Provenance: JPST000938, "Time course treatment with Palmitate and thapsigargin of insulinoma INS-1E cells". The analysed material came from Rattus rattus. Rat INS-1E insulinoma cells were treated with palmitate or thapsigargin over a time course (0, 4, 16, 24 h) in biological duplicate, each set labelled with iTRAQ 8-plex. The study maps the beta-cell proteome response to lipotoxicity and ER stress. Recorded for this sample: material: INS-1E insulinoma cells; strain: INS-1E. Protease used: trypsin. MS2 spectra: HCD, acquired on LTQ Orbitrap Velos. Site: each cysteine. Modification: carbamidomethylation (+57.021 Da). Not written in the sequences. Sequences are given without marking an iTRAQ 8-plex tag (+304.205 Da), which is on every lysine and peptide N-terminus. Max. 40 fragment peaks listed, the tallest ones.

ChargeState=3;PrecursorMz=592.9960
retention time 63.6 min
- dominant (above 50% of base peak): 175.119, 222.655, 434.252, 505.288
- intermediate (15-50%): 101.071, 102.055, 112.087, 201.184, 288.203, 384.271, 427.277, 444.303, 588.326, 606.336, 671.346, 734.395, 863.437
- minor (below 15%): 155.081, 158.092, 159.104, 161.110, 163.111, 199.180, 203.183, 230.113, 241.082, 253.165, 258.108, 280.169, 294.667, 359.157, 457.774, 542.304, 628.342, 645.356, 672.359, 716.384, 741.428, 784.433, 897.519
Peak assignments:
y1+: 175.119
y3+: 444.303
y3++: 222.655
y4++: 280.169
y7++: 457.774
y11++: 672.359
b1+: 434.252
b2+: 505.288
b3+: 606.336
b4+: 734.395
b5+: 863.437
y1-NH3+: 158.092
y3-NH3+: 427.277
y4-NH3+: 542.304
y5-NH3+: 671.346
y6-NH3+: 784.433
y7-NH3+: 897.519
y10-NH3++: 628.342
b3-H2O+: 588.326
b4-H2O+: 716.384
internal TQ: 230.113
internal QE: 258.108
internal TQE: 359.157
Imm-Q: 101.071
Imm-E: 102.055
Imm-R-NH3: 112.087
Best match: EATQELIEDLRR (99%)
Molecular formula: C68[13C]7H129N22[15N]O26 | Calculated mass: 1775.9684 Da | Precursor mass error: -1.3 ppm | Intensity explained: 79% | Cleavages seen: 8 of 11 | From protein: Rab11 family-interacting protein 4 (Rab11fip4, D3ZHE5) | Observed mass: 1775.966 Da | Stretches of unproven order: L6-E8, L10-R11